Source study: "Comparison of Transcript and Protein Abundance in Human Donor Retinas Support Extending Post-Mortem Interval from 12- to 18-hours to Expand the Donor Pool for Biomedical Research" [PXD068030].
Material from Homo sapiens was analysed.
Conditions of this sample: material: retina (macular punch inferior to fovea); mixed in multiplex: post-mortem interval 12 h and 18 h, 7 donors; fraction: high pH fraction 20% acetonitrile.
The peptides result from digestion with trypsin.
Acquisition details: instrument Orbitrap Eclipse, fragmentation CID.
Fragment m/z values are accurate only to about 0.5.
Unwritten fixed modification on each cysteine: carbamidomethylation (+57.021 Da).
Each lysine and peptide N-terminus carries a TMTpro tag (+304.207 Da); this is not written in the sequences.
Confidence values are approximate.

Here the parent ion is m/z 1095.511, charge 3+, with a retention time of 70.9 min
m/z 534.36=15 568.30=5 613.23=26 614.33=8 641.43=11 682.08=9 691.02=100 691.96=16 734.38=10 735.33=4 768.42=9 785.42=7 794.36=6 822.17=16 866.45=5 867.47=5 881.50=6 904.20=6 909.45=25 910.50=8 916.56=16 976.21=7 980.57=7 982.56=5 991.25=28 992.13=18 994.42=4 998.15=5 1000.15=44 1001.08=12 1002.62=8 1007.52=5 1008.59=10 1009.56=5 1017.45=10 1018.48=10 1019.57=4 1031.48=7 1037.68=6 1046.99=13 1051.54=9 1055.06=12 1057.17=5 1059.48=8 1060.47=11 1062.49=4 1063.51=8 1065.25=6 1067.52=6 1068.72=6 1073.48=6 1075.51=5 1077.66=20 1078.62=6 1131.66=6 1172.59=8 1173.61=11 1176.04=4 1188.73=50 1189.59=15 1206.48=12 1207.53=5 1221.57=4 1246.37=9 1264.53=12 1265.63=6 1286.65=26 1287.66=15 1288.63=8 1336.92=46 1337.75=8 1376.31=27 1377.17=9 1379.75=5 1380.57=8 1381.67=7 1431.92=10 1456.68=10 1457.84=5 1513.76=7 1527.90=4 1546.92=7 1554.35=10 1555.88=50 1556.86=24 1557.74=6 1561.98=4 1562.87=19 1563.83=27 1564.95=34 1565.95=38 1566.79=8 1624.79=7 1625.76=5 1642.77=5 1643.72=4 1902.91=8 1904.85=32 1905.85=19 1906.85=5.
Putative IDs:
* TQPYDVYDQVEFDVPVGSRGDCYDR: near certain, 99%
PTMs: only the fixed ones
Chemical formula: C137[13C]7H211N35[15N]2O49S
Backbone bonds with an ion: 12 of 24
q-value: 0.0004
From protein: NADH dehydrogenase [ubiquinone] iron-sulfur protein 2, mitochondrial (NDUFS2, O75306)
Fragment annotation: b(2) = 534.36, y(4) = 613.23, y(11)++ = 641.43, y(12)++ = 691.02, y(6) = 785.42, b(4) = 794.36, y(14)++ or b(11)++ = 822.17, a(5) = 881.50, b(5) = 909.45, b(5) isotope = 910.50, a(6) = 980.57, y(17)++ = 1000.15, b(14)++ = 1002.62, b(6) = 1008.59, b(6) isotope = 1009.56, y(9)-H2O = 1067.52, b(18)++ = 1172.59, y(20)++ = 1188.73, y(21)++ = 1246.37, y(11)-NH3 = 1264.53, y(11)-NH3 isotope = 1265.63, b(8) = 1286.65, b(8) isotope = 1287.66, b(21)++ = 1336.92, y(23)++ = 1376.31, y(12) = 1380.57, y(12) isotope = 1381.67, b(10) = 1513.76, b(24)++ = 1555.88, b(13) = 1904.85, b(13) isotope = 1905.85